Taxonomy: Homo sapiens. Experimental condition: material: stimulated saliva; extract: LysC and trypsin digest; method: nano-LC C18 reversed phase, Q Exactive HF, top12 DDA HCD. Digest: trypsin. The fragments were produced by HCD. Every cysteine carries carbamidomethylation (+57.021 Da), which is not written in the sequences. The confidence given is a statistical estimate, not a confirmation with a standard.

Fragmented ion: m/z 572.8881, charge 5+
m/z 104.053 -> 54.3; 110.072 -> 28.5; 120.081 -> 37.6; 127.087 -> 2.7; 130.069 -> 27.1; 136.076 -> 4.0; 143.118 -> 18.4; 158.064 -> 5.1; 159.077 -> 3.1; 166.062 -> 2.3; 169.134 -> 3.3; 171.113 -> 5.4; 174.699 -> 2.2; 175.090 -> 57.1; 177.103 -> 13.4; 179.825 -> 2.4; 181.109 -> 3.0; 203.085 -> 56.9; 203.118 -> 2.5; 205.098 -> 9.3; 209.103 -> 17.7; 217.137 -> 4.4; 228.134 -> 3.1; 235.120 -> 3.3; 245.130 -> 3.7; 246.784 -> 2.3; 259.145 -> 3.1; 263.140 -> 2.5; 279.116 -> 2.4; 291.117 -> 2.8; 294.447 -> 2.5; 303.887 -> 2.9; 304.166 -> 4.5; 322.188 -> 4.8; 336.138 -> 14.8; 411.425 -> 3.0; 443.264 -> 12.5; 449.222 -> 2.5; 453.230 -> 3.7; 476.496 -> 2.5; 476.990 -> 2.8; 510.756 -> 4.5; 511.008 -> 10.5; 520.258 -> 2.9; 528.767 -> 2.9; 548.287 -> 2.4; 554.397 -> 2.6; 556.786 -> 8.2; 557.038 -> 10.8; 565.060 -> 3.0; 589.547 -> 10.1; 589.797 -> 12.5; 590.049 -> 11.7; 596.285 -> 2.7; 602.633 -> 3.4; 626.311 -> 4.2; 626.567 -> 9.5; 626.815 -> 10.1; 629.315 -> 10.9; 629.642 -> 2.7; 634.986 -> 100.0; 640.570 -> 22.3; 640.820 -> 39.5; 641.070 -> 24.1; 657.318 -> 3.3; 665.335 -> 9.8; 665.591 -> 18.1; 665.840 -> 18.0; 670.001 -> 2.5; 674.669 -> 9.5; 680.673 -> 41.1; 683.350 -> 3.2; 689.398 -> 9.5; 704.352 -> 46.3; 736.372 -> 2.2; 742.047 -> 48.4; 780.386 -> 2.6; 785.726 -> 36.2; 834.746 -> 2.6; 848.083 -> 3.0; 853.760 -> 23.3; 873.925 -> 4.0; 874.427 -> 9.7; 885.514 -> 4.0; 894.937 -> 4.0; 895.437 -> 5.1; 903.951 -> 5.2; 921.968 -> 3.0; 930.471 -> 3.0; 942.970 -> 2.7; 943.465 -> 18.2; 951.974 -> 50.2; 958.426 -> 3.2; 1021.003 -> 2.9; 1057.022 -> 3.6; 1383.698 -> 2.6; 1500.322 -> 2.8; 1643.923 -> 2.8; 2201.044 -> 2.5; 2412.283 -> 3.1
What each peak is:
548.287  y(13)+++
602.633  y(14)+++ +Y
951.974  y(15)++ +P
634.986  y(15)+++
680.673  y(16)+++ +H
704.352  y(17)+++ +A
742.047  y(18)+++ +L
785.726  y(19)+++ +M
834.746  y(20)+++ +F
853.760  y(21)+++ +G
203.085  b(2) +MA
894.937  y(14)-NH3++
942.970  y(15)-H2O++
943.465  y(15)-NH3++
175.090  a(2)
143.118  int. AV-CO
171.113  int. AV
177.103  int. GF-CO
181.109  int. AH-CO
205.098  int. GF
209.103  int. AH
217.137  int. ML-CO
228.134  int. AVG
235.120  int. HP
245.130  int. ML
279.116  int. FM
304.166  int. VGF
322.188  int. LAH
336.138  int. GFM
449.222  int. GFML
453.230  int. MLAH
104.053  imm(M)
110.072  imm(H)
120.081  imm(F)
136.076  imm(Y)
895.437  y(14)-NH3++ isotope
Proposed sequence: MAVGFMLAHPYGFTRVMSSYRWPR
Confidence: strong
Mods: none
Theoretical neutral mass: 2859.3924 Da
Mass error: +4.1 ppm
Share of listed intensity explained: 63%